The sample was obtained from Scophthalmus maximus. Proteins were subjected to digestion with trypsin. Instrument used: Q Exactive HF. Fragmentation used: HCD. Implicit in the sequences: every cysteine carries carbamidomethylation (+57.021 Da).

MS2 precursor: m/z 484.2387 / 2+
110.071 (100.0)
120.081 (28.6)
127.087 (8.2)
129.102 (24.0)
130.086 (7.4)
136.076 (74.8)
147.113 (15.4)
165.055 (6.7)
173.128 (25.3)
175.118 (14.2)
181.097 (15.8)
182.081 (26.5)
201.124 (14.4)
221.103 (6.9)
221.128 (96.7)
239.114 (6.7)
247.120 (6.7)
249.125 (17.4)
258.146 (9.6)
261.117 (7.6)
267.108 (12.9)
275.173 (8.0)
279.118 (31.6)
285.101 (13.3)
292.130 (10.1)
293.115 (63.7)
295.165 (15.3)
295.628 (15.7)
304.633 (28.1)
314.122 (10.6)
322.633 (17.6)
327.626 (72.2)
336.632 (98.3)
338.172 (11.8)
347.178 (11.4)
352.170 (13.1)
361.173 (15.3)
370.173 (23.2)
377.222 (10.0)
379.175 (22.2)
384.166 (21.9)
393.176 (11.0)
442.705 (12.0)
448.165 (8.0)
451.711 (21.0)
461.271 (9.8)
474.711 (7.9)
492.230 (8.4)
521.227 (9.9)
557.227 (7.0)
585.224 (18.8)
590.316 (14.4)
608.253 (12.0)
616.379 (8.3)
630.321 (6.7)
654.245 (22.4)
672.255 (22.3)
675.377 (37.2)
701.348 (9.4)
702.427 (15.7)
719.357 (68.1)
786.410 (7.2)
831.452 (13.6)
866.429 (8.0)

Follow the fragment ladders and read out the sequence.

The 2+ precursor ion, m/z 484.2387, has neutral mass 966.463 Da.

y ladder as read from the C-terminus, with water plus a proton (19.018) as the base:
y1 147.113: +128.095 = K
y2 275.173: +128.060 = Q
y? 461.271: +186.098 = a mass that would fit W, or S + V
y? 590.316: +129.045 = E
y? 719.357: +129.041 = E
y? 866.429: +147.072 = F
Last y ion to MH+: 101.04 = T

The steps fix TFEE{186.098}QK, where a mass stands for residues that they leave open.

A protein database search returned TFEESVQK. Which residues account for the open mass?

186.098 Da is SV, whose residues add up to 186.100.
Its calculated mass is 966.466 Da, and the precursor gives 966.463.

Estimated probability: 0.99
Peaks accounted for:
147.113: y1
275.173: y2
461.271: y4
590.316: y5
719.357: y6
866.429: y7
249.125: b2
129.102: y1-H2O
130.086: y1-NH3
258.146: y2-NH3
701.348: y6-H2O
221.128: a2
120.081: Imm-F